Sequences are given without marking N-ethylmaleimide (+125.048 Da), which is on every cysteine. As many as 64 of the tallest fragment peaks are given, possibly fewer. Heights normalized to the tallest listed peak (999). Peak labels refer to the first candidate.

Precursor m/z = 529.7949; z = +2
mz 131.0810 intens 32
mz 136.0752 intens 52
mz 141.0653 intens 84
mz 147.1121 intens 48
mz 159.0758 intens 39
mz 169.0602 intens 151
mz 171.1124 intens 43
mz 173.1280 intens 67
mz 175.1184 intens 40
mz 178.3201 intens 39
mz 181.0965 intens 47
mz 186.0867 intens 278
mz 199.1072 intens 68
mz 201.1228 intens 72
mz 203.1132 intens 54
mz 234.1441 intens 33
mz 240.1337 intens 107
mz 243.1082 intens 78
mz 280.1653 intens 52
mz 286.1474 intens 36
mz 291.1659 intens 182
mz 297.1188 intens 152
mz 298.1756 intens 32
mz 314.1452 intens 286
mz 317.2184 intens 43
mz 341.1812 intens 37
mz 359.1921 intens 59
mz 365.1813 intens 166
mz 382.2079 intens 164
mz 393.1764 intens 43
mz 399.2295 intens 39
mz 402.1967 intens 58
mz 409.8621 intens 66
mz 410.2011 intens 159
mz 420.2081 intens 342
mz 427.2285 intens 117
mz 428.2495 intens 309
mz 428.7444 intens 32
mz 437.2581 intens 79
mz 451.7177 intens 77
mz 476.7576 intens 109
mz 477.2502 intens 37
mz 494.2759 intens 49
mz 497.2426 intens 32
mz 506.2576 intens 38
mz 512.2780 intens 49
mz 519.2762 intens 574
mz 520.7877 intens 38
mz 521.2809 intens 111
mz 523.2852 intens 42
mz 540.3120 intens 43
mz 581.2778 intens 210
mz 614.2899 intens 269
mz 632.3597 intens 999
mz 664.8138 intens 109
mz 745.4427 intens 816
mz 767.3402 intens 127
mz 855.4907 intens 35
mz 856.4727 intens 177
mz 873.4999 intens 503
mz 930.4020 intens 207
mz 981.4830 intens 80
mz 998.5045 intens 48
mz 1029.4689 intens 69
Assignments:
* 147.1121 = y1
* 169.0602 = b2-17
* 186.0867 = b2
* 234.1441 = y2
* 243.1082 = NQ internal
* 286.1474 = a3
* 291.1659 = y3
* 297.1188 = b3-17
* 314.1452 = b3
* 402.1967 = y4-18
* 410.2011 = b4-17
* 420.2081 = y4
* 427.2285 = b4
* 428.2495 = y8-18^2
* 428.7444 = y8-17^2
* 437.2581 = y8^2
* 494.2759 = y9^2
* 519.2762 = y5
* 520.7877 = parent-18^2
* 521.2809 = parent-17^2
* 523.2852 = b5-17
* 540.3120 = b5
* 632.3597 = y6
* 745.4427 = y7
* 855.4907 = y8-18
* 856.4727 = y8-17
* 873.4999 = y8
ID: ANQLLVEGSK (confidence 0.99)
Chemical formula: C45H79N13O16
Calculated mass: 1057.5768 Da
Precursor error: -1.4 ppm
Measured neutral mass: 1057.575 Da
Residues whose order the peaks leave open: none
Likely interfering peptide: ASVTPTVYGEPGHDR [z=3] - b2 159.0758, y1 175.1184, b4 359.1921, y5 581.2778, y7 767.3402, y8 930.4020, y9 1029.4689

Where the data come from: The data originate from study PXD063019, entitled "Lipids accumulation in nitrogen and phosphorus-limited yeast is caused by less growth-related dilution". Species in the dataset: Yarrowia lipolytica and Rhodotorula toruloides. Experimental condition: strain: IFO0880; material: cells; method: label-free data-dependent acquisition, Orbitrap Fusion Lumos. Enzyme: trypsin. The peptide ions were fragmented by HCD.